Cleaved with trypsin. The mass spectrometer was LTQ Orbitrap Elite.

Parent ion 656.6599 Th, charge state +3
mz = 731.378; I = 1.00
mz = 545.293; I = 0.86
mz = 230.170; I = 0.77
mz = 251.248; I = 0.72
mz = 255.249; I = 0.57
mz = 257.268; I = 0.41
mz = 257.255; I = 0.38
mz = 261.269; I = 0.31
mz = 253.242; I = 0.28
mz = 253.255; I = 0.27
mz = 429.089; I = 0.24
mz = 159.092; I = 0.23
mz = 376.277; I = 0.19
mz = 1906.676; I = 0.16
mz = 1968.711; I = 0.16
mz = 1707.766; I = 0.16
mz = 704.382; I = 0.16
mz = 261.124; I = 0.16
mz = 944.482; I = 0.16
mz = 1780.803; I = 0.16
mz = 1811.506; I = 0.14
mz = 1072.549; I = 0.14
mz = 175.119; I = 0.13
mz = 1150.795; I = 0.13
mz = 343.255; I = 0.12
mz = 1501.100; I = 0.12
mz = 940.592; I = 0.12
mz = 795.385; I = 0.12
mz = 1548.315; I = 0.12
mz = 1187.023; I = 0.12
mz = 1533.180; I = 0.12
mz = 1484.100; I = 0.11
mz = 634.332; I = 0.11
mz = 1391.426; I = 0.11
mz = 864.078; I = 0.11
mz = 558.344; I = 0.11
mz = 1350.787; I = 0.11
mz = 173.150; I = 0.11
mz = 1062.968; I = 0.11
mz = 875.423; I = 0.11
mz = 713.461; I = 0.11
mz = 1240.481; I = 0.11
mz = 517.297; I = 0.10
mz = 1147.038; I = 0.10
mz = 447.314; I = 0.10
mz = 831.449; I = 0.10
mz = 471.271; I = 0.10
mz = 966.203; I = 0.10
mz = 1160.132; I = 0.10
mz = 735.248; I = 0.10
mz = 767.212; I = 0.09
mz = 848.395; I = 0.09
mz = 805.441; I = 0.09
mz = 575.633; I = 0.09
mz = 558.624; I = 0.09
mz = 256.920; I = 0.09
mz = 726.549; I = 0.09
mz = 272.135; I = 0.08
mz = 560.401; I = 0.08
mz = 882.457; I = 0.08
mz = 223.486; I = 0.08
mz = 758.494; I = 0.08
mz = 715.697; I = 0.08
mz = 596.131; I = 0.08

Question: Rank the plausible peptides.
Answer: [+229.1629]-WEWVNQTPYVM[+15.9949]NR 99%

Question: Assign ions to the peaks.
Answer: {"159.09": "immonium W", "175.12": "y1", "230.17": "cleaved tag", "272.14": "y2-NH3", "471.27": "y4-CH4SO", "517.30": "a2", "545.29": "b2", "634.33": "y5-CH4SO", "731.38": "b3", "795.39": "y6", "944.48": "b5", "1072.55": "b6"}

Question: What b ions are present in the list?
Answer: b2, b3, b5 and b6.

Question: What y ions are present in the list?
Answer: y1 and y6.